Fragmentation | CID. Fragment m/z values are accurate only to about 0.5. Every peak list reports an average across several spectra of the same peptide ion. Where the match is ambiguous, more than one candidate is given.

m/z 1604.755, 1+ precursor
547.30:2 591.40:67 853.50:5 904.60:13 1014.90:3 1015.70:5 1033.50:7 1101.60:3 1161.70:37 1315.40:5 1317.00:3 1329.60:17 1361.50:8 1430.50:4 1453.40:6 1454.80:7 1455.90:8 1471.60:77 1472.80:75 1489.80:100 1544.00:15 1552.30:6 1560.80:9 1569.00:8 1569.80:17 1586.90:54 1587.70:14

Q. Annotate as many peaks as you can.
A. {"591.40": "y4", "904.60": "y7", "1033.50": "y8", "1161.70": "y9", "1329.60": "b11", "1361.50": "y11", "1471.60": "y12-H2O", "1489.80": "y12", "1586.90": "precursor-H2O"}

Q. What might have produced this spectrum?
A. DQAEKEVVDWETR 99%